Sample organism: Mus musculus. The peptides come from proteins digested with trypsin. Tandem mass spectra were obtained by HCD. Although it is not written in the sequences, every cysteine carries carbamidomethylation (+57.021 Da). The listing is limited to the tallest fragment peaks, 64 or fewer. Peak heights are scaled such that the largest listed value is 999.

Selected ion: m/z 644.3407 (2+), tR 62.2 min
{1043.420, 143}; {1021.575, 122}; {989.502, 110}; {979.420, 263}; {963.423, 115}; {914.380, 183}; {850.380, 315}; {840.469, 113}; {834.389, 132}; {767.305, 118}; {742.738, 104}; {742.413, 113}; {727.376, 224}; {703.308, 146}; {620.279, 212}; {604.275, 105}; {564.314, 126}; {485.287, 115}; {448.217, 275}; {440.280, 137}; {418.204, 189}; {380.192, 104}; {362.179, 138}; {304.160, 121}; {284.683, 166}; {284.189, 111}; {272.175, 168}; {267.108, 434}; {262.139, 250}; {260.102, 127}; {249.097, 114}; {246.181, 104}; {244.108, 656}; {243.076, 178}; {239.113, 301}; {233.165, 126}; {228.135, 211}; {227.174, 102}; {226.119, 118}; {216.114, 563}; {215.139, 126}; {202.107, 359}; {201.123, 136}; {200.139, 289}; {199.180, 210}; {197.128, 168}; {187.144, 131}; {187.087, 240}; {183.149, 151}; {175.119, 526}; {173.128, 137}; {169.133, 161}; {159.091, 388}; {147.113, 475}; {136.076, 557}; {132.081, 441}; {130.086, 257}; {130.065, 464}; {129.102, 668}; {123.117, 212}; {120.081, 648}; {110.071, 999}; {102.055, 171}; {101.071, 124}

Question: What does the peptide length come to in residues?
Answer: 10 residues long.

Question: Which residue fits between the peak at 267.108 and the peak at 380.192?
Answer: They sit 113.084 apart, and that matches leucine or isoleucine (L/I) (residue mass 113.084).

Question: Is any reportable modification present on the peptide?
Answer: No modifications to list.

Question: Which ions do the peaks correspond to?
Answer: {"immonium E": 102.055, "immonium H": 110.071, "y1-H2O": 129.102, "y1-NH3": 130.086, "immonium Y": 136.076, "y1": 147.113, "immonium W": 159.091, "a2": 239.113, "b2-H2O": 249.097, "y2": 262.139, "b2": 267.108, "b3-H2O": 362.179, "b3": 380.192, "y3": 448.217, "b5": 564.314, "b6": 727.376, "y8": 1021.575}

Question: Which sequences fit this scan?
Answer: HEIALYIWDK (0.99)

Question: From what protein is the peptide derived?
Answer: Beta-1,3-glucosyltransferase (B3glct, Q8BHT6), residues 210 to 219.

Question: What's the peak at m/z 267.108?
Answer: The signal at m/z 267.108 is annotated b2: the first 2 residues (HE), charge 1+.

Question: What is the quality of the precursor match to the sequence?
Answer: The mass error is +0.7 ppm, as the calculated m/z is 644.3402.

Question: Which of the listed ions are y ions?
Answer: y1, y2, y3 and y8.